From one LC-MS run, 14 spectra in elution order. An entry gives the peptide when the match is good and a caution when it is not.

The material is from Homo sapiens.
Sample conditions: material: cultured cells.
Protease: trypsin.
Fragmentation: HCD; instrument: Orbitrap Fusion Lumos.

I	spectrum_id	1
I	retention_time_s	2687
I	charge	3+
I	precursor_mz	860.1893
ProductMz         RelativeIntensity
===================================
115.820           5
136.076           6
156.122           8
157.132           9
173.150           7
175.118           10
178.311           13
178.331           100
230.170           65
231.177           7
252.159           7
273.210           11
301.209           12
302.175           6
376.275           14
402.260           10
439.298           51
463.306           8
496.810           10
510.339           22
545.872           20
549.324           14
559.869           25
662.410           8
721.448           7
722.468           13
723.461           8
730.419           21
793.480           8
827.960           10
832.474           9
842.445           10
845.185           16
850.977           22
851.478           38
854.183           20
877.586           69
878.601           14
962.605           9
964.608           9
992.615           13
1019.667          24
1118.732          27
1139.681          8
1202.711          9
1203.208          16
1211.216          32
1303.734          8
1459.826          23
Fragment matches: 376.275 -> y1 | 463.306 -> y2 | 877.586 -> y4 | 439.298 -> y4^2 | 992.615 -> y5 | 496.810 -> y5^2 | 1459.826 -> y9 | 730.419 -> y9^2 | 301.209 -> b1 | 402.260 -> b2 | 549.324 -> b3 | 662.410 -> b4 | 1019.667 -> b5 | 510.339 -> b5^2 | 1118.732 -> b6 | 559.869 -> b6^2 | 793.480 -> b10^2 | 850.977 -> b11^2 | 273.210 -> a1 | 854.183 -> p-NH3^3 | 230.170 -> cleaved tag | 851.478 -> b11^2 13C
Putative IDs:
  (tmt)-ATFIK(tmt)VPQNQN(deam)GK(tmt)SK(tmt) with an M+1 precursor (fairly confident, 90%)
Backbone bonds with an ion: 10 of 14
Taxon: Homo sapiens

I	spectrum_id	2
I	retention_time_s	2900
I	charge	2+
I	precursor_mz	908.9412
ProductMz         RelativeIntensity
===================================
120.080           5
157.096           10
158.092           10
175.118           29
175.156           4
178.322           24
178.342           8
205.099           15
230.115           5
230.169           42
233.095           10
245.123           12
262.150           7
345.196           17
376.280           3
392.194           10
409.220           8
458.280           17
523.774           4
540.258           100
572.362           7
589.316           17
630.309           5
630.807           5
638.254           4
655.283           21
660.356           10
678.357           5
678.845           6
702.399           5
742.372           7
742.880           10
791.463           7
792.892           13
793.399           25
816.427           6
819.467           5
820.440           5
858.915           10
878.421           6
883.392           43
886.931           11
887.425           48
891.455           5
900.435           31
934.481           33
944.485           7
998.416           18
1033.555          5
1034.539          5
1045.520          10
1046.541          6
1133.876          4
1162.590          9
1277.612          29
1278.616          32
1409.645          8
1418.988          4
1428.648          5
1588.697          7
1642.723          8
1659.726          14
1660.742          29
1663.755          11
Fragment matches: 175.118 -> y1 | 262.150 -> y2 | 409.220 -> y3 | 540.258 -> y4 | 655.283 -> y5 | 883.392 -> y7 | 998.416 -> y8 | 742.372 -> y10^2 | 792.892 -> y11^2 | 233.095 -> b2 | 819.467 -> b5 | 934.481 -> b6 | 1033.555 -> b7 | 1162.590 -> b8 | 1277.612 -> b9 | 158.092 -> y1-NH3 | 245.123 -> y2-NH3 | 392.194 -> y3-NH3 | 638.254 -> y5-NH3 | 630.309 -> b9-H2O^2 | 630.807 -> b9-NH3^2 | 205.099 -> a2 | 791.463 -> a5 | 900.435 -> p-NH3^2 | 230.115 -> int. TQ | 572.362 -> int. K(tmt)DV | 702.399 -> int. TQK(tmt)D | 120.080 -> F immonium | 230.169 -> cleaved tag | 742.880 -> y10^2 13C | 1278.616 -> b9 13C
Putative IDs:
  TMTQK(tmt)DVEDMFSR (confident, 99%)
Backbone bonds with an ion: 10 of 12
Taxon: Homo sapiens

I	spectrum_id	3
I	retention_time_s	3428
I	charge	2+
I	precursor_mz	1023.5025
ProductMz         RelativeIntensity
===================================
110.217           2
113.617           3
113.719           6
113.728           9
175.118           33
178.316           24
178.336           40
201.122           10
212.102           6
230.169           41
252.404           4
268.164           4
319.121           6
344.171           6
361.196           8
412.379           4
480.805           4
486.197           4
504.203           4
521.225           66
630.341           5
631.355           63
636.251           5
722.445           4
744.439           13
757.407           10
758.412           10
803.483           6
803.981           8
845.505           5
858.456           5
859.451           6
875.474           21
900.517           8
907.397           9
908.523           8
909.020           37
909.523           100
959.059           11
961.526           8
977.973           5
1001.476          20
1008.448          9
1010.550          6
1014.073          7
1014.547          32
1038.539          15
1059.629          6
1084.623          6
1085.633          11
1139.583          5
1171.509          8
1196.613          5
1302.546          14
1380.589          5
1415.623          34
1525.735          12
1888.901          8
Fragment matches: 175.118 -> y1 | 361.196 -> y2 | 521.225 -> y3 | 636.251 -> y4 | 907.397 -> y7 | 1008.448 -> y8 | 1171.509 -> y9 | 1302.546 -> y10 | 1415.623 -> y11 | 631.355 -> b4 | 744.439 -> b5 | 875.474 -> b6 | 1038.539 -> b7 | 1139.583 -> b8 | 1196.613 -> b9 | 344.171 -> y2-NH3 | 504.203 -> y3-NH3 | 858.456 -> b6-NH3 | 1010.550 -> a7 | 230.169 -> cleaved tag
Putative IDs:
  (tmt)-KGTDIMYTGTLDC(cam)WR (tentative, 60%)
  K(tmt)GTDIMYTGTLDC(cam)WR (tentative, 40%)
Positional isomers that this scan does not fully resolve.
Taxon: Homo sapiens

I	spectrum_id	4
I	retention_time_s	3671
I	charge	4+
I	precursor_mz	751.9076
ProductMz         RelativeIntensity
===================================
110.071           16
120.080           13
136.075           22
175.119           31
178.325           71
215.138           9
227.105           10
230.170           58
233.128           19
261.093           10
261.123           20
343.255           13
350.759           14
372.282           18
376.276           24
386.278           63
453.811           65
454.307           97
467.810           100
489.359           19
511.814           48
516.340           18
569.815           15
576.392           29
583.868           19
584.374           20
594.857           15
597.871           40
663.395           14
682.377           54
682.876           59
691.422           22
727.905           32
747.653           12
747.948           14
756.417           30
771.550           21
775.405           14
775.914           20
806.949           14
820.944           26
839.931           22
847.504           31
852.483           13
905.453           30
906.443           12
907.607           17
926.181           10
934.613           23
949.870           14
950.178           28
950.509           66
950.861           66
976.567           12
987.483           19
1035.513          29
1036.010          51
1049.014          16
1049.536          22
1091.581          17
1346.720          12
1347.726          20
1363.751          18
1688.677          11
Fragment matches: 175.119 -> y1 | 907.607 -> y5 | 454.307 -> y5^2 | 511.814 -> y6^2 | 1363.751 -> y9 | 682.377 -> y9^2 | 775.405 -> y11^2 | 839.931 -> y12^2 | 905.453 -> y13^2 | 1035.513 -> y15^2 | 343.255 -> b1 | 350.759 -> b2^2 | 771.550 -> b3 | 386.278 -> b3^2 | 934.613 -> b4 | 467.810 -> b4^2 | 516.340 -> b5^2 | 597.871 -> b6^2 | 663.395 -> b7^2 | 727.905 -> b8^2 | 756.417 -> b9^2 | 820.944 -> b10^2 | 1049.014 -> b14^2 | 1346.720 -> y9-NH3 | 227.105 -> int. EP | 233.128 -> int. YP-CO | 261.123 -> int. YP | 136.075 -> Y immonium | 230.170 -> cleaved tag | 682.876 -> y9^2 13C | 1036.010 -> y15^2 13C | 1347.726 -> y9-NH3 13C
Putative IDs:
  (tmt)-IK(tmt)AYPYMEGEPEDDVYLK(tmt)R with an M+1 precursor (confident, 99%)
Backbone bonds with an ion: 13 of 18
Taxon: Homo sapiens

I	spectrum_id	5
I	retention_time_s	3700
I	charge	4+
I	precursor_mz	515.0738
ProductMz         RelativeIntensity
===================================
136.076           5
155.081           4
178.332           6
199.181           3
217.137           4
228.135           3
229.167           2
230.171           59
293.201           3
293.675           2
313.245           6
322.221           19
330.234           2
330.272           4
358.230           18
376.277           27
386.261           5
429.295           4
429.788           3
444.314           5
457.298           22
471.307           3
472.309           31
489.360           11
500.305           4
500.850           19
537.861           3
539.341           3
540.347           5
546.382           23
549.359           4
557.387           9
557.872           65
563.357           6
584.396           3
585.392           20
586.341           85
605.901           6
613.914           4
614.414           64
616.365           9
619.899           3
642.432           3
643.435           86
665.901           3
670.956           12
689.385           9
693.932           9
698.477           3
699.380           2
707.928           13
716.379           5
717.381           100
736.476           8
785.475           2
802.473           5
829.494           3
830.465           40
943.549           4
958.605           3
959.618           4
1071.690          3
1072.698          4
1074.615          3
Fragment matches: 376.277 -> y1 | 489.360 -> y2 | 546.382 -> y3 | 643.435 -> y4 | 322.221 -> y4^2 | 500.850 -> y5^2 | 557.872 -> y6^2 | 614.414 -> y7^2 | 670.956 -> y8^2 | 736.476 -> y9^2 | 358.230 -> b1 | 457.298 -> b2 | 586.341 -> b3 | 717.381 -> b4 | 830.465 -> b5 | 943.549 -> b6 | 707.928 -> b8^2 | 549.359 -> y6-NH3^2 | 605.901 -> y7-NH3^2 | 330.234 -> a1 | 689.385 -> a4 | 802.473 -> a5 | 155.081 -> int. PG | 228.135 -> int. LN | 444.314 -> int. NK(tmt)-CO | 472.309 -> int. NK(tmt) | 585.392 -> int. LNK(tmt) | 698.477 -> int. ILNK(tmt) | 230.171 -> cleaved tag
Putative IDs:
  (tmt)-QVEMILNK(tmt)PGLK(tmt) (confident, 99%)
Backbone bonds with an ion: 11 of 11
Taxon: Homo sapiens

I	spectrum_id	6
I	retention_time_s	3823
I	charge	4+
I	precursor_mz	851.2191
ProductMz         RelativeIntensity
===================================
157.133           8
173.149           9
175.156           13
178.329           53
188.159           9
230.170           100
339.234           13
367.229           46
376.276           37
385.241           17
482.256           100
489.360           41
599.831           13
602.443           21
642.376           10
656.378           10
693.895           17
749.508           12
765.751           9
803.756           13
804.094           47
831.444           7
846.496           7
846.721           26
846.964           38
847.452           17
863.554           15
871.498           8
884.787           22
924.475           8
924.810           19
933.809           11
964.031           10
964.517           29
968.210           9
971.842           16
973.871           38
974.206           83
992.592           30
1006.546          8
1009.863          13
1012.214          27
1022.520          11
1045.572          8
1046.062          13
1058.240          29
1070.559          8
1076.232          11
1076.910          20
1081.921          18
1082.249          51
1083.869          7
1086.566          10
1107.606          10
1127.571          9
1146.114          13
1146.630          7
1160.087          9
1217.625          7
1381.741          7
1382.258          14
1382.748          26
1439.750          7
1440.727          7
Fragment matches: 376.276 -> y1 | 489.360 -> y2 | 602.443 -> y3 | 749.508 -> y4 | 863.554 -> y5 | 992.592 -> y6 | 964.031 -> y12^2 | 1045.572 -> y13^2 | 973.871 -> y20^3 | 1012.214 -> y21^3 | 367.229 -> b1 | 482.256 -> b2 | 599.831 -> b8^2 | 656.378 -> b9^2 | 803.756 -> b16^3 | 884.787 -> b18^3 | 933.809 -> b19^3 | 339.234 -> a1 | 230.170 -> cleaved tag | 804.094 -> b16^3 13C | 974.206 -> y20^3 13C
Putative IDs:
  (tmt)-HN(deam)GTGGK(tmt)SIYGEK(tmt)FEDENFILK(tmt) with an M+1 precursor (fairly confident, 90%)
Backbone bonds with an ion: 11 of 21
Taxon: Homo sapiens

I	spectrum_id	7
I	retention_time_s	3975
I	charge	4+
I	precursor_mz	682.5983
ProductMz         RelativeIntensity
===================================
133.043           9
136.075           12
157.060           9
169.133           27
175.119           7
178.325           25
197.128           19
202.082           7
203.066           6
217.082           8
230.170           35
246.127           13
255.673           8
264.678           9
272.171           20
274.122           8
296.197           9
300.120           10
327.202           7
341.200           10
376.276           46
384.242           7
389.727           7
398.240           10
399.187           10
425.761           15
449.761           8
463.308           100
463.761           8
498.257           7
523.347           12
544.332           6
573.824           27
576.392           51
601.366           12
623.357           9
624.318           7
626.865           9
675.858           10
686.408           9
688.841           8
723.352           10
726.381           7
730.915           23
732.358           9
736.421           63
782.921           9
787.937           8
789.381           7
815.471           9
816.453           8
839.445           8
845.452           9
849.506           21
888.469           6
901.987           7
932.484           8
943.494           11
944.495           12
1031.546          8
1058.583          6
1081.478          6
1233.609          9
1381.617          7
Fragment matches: 376.276 -> y1 | 463.308 -> y2 | 576.392 -> y3 | 736.421 -> y4 | 849.506 -> y5 | 203.066 -> b2 | 300.120 -> b3 | 399.187 -> b4 | 498.257 -> b5 | 1233.609 -> b11 | 296.197 -> int. PVV | 327.202 -> int. NVL | 133.043 -> C(cam) immonium | 136.075 -> Y immonium | 230.170 -> cleaved tag
Putative IDs:
  SDPVVSYRETVSEESNVLC(cam)LSK(tmt) (fairly confident, 90%)
Backbone bonds with an ion: 10 of 21
Taxon: Homo sapiens

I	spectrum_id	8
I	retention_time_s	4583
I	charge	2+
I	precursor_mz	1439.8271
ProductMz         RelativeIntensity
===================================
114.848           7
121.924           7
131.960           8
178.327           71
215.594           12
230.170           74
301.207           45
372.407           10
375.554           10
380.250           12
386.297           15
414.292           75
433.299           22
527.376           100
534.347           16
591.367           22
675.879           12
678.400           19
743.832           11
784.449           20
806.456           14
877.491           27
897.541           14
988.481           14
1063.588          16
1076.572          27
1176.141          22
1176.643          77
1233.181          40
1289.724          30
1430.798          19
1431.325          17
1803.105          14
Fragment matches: 433.299 -> y2 | 534.347 -> y3 | 591.367 -> y4 | 678.400 -> y5 | 806.456 -> y6 | 877.491 -> y7 | 1176.141 -> y18^2 | 301.207 -> b1 | 414.292 -> b2 | 527.376 -> b3 | 784.449 -> b5 | 897.541 -> b6 | 386.297 -> a2 | 1430.798 -> p-NH3^2 | 230.170 -> cleaved tag | 1176.643 -> y18^2 13C
Putative IDs:
  (tmt)-AILPC(cam)IK(tmt)GYDVIAQAQSGTGK(tmt) with an M+1 precursor (leaning, 65%)
  (tmt)-AIIPC(cam)IK(tmt)GYDVIAQAQSGTGK(tmt) with an M+1 precursor (doubtful, 30%)
These differ only by I and L, which have the same mass.

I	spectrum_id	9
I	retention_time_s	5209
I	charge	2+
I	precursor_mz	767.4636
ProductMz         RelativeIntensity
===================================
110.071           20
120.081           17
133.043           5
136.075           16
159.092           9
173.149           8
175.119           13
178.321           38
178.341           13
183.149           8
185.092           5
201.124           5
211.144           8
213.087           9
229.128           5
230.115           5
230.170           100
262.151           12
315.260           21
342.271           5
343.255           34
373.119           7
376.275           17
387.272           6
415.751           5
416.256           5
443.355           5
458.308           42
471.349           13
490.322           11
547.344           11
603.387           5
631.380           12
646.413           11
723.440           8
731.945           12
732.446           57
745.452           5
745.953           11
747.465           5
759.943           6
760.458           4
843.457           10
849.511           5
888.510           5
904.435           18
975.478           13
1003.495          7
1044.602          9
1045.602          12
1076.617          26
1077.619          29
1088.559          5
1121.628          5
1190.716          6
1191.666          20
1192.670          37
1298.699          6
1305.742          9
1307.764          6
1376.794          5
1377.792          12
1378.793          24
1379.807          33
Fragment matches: 458.308 -> y4 | 888.510 -> y8 | 1044.602 -> y10 | 1191.666 -> y11 | 343.255 -> b1 | 490.322 -> b2 | 547.344 -> b3 | 646.413 -> b4 | 747.465 -> b5 | 1076.617 -> b8 | 229.128 -> y2-NH3 | 315.260 -> a1 | 120.081 -> F immonium | 230.170 -> cleaved tag | 1045.602 -> y10 13C | 1077.619 -> b8 13C
Putative IDs:
  (tmt)-IFGVTTLDIVRA (confident, 99%)
Backbone bonds with an ion: 6 of 11
Taxon: Homo sapiens

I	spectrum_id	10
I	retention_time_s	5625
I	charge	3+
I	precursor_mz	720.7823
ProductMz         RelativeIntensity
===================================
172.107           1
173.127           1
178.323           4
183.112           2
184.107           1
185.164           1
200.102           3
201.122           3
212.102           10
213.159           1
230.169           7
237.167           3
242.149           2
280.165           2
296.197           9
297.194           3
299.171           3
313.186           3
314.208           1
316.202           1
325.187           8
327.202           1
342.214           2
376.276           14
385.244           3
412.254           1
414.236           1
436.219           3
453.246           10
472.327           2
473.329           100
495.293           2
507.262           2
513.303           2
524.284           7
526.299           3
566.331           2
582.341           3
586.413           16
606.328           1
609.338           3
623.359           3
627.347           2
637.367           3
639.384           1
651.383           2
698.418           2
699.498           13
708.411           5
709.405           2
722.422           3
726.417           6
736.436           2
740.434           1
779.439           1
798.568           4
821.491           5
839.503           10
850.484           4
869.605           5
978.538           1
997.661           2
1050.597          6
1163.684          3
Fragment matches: 376.276 -> y1 | 473.329 -> y2 | 237.167 -> y2^2 | 586.413 -> y3 | 699.498 -> y4 | 798.568 -> y5 | 869.605 -> y6 | 997.661 -> y7 | 201.122 -> b2 | 314.208 -> b3 | 385.244 -> b4 | 513.303 -> b5 | 627.347 -> b7 | 726.417 -> b8 | 839.503 -> b9 | 1050.597 -> b11 | 1163.684 -> b12 | 183.112 -> b2-H2O | 296.197 -> b3-H2O | 495.293 -> b5-H2O | 609.338 -> b7-H2O | 708.411 -> b8-H2O | 821.491 -> b9-H2O | 173.127 -> a2 | 698.418 -> a8 | 172.107 -> int. AQ-CO | 184.107 -> int. PN-CO | 185.164 -> int. VL-CO | 200.102 -> int. AQ | 212.102 -> int. PN | 213.159 -> int. VL | 242.149 -> int. IQ | 299.171 -> int. QAV | 313.186 -> int. IAQ | 325.187 -> int. LPN | 327.202 -> int. GGVL | 412.254 -> int. IQAV | 414.236 -> int. TIAQ | 453.246 -> int. PNIQ | 524.284 -> int. PNIQA | 230.169 -> cleaved tag
Putative IDs:
  VTIAQGGVLPNIQAVLLPK(tmt) (confident, 99%)
Backbone bonds with an ion: 15 of 18

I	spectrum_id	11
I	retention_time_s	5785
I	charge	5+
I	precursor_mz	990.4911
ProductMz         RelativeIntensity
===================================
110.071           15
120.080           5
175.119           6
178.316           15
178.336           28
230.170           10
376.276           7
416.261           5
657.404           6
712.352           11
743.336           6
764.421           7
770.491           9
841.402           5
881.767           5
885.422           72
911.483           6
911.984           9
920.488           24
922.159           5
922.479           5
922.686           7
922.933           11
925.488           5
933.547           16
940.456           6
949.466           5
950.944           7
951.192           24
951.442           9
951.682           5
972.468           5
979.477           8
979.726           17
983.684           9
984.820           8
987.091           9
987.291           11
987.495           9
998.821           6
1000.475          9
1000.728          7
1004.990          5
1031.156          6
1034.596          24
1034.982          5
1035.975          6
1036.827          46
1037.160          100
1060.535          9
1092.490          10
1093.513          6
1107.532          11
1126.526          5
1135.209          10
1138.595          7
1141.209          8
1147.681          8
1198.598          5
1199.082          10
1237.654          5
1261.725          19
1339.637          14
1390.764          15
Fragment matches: 175.119 -> y1 | 416.261 -> y3 | 657.404 -> y5 | 770.491 -> y6 | 933.547 -> y7 | 1034.596 -> y8 | 1147.681 -> y9 | 1261.725 -> y10 | 1390.764 -> y11 | 764.421 -> y12^2 | 920.488 -> y15^2 | 922.159 -> y21^3 | 712.352 -> b4 | 841.402 -> b5 | 885.422 -> b13^2 | 1034.982 -> b16^2 | 1092.490 -> b17^2 | 949.466 -> b21^3 | 1036.827 -> b23^3 | 911.483 -> y15-H2O^2 | 911.984 -> y15-NH3^2 | 110.071 -> H immonium | 120.080 -> F immonium | 230.170 -> cleaved tag | 1037.160 -> b23^3 13C
Putative IDs:
  (tmt)-GYFDEEMNRVLADPSDDTK(tmt)GFFDPNTHENLTYLQLLQR with an M+1 precursor (fairly confident, 90%)
Backbone bonds with an ion: 17 of 37
Taxon: Homo sapiens

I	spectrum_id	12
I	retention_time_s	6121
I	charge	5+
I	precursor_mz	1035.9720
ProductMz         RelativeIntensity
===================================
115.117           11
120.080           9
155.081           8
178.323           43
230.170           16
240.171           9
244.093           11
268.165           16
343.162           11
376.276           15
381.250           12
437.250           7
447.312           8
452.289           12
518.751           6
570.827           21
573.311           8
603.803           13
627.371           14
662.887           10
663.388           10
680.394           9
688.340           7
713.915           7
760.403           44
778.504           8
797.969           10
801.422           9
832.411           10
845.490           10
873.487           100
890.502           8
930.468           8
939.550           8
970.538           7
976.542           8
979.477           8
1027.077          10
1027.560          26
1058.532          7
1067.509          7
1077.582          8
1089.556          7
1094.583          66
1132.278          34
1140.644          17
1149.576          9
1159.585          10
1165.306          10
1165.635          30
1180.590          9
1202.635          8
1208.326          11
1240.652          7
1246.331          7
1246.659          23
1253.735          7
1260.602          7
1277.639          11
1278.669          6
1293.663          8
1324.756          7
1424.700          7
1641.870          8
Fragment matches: 376.276 -> y1 | 1077.582 -> y14^2 | 1094.583 -> y22^3 | 1132.278 -> y23^3 | 1165.306 -> y24^3 | 1246.331 -> y26^3 | 760.403 -> b5 | 873.487 -> b6 | 970.538 -> b7 | 1027.560 -> b8 | 1140.644 -> b9 | 1253.735 -> b10 | 1324.756 -> b11 | 845.490 -> a6 | 268.165 -> int. IPG | 343.162 -> int. DQV | 381.250 -> int. IPGL | 452.289 -> int. PGLLA | 120.080 -> F immonium | 230.170 -> cleaved tag | 1165.635 -> y24^3 13C | 1246.659 -> y26^3 13C
Putative IDs:
  (tmt)-TDLSNIPGLLAIDQVLPEESQK(tmt)AESQNTFEETELELK(tmt)K(tmt) with an M+2 precursor (fairly confident, 85%)
Backbone bonds with an ion: 13 of 37
Taxon: Homo sapiens

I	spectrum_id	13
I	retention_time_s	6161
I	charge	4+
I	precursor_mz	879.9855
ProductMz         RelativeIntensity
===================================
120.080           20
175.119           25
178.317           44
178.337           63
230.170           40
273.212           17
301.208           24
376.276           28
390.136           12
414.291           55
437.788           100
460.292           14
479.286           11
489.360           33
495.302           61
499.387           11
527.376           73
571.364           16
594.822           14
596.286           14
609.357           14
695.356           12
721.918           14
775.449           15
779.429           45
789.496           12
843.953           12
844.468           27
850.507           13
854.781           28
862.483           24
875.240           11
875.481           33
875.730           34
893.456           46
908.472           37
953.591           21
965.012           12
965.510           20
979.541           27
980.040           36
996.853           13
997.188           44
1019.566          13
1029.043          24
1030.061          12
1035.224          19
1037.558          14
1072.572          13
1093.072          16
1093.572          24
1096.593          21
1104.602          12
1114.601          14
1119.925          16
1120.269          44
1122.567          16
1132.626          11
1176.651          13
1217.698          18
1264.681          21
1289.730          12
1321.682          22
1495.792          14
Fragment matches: 175.119 -> y1 | 437.788 -> y5^2 | 495.302 -> y6^2 | 1217.698 -> y8 | 609.357 -> y8^2 | 850.507 -> y12^2 | 979.541 -> y14^2 | 854.781 -> y19^3 | 996.853 -> y23^3 | 301.208 -> b1 | 414.291 -> b2 | 527.376 -> b3 | 953.591 -> b7 | 721.918 -> b11^2 | 779.429 -> b12^2 | 843.953 -> b13^2 | 908.472 -> b14^2 | 965.012 -> b15^2 | 1029.043 -> b16^2 | 1093.072 -> b17^2 | 273.212 -> a1 | 120.080 -> F immonium | 230.170 -> cleaved tag | 965.510 -> b15^2 13C | 980.040 -> y14^2 13C | 997.188 -> y23^3 13C | 1093.572 -> b17^2 13C
Putative IDs:
  (tmt)-ALIPSLEGRFEDEELQQILDDIQTK(tmt)R with an M+2 precursor (confident, 99%)
Backbone bonds with an ion: 15 of 25
Taxon: Homo sapiens

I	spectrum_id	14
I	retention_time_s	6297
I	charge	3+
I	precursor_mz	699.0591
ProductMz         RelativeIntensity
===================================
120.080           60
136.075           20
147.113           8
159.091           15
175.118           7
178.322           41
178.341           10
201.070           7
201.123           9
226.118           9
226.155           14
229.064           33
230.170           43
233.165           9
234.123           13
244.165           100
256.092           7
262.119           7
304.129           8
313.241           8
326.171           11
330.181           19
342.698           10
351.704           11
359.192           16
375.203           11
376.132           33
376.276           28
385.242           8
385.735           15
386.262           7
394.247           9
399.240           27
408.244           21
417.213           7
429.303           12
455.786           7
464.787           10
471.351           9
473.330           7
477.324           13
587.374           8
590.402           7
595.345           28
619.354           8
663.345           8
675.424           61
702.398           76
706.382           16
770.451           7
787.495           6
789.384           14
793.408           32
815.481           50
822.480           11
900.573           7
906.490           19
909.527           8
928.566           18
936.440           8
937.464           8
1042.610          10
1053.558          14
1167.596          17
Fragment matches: 376.276 -> y1 | 906.490 -> y6 | 1053.558 -> y7 | 1167.596 -> y8 | 702.398 -> b4 | 815.481 -> b5 | 928.566 -> b6 | 1042.610 -> b7 | 787.495 -> a5 | 900.573 -> a6 | 326.171 -> int. PEV | 375.203 -> int. INF | 120.080 -> F immonium | 230.170 -> cleaved tag
Putative IDs:
  (tmt)-FPEVIINFPDPAQK(tmt) and a sodium ion in place of a proton (+21.982 Da), position not fixed by the fragments (tentative, 40%)